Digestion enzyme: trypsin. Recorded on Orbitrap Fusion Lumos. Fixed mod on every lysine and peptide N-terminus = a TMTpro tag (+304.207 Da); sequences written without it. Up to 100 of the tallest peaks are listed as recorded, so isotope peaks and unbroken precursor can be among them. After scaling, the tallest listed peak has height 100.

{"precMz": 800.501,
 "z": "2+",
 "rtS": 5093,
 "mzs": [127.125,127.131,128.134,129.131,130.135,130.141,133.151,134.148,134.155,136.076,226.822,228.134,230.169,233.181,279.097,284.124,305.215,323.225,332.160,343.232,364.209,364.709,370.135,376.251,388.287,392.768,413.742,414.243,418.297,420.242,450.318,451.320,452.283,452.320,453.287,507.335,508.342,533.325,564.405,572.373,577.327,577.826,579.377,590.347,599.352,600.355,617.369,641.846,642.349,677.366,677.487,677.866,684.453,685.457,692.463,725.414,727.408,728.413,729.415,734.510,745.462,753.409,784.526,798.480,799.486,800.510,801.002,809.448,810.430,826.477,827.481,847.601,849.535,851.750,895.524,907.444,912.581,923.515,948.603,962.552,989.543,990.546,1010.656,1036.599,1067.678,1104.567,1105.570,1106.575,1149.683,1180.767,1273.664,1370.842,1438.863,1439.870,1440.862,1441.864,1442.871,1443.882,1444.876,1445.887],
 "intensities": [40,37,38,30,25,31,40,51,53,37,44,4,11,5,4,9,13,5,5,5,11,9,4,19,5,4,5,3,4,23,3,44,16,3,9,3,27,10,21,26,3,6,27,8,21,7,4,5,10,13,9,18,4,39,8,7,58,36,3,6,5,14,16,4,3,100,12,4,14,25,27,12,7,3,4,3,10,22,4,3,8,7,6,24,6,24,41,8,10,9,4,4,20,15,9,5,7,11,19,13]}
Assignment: DLGYGLLLK
Chance of being right: 99%
Alternative assignments: none
Mods: only the fixed ones | Share of listed intensity explained: 41% | Measured neutral mass: 1598.987 Da | Order not fixed by the main ion series: none
Identified fragments:
127.125 → tag reporter
127.131 → tag reporter
128.134 → tag reporter
129.131 → tag reporter
130.135 → tag reporter
130.141 → tag reporter
133.151 → tag reporter
134.148 → tag reporter
134.155 → tag reporter
136.076 → imm. Y
305.215 → intact tag
420.242 → b1
451.320 → y1
452.320 → y1 iso1
533.325 → b2
564.405 → y2
590.347 → b3
677.487 → y3
725.414 → a4
753.409 → b4
810.430 → b5
847.601 → y5
895.524 → a6
923.515 → b6
1010.656 → y6
1036.599 → b7
1067.678 → y7
1149.683 → b8
1180.767 → y8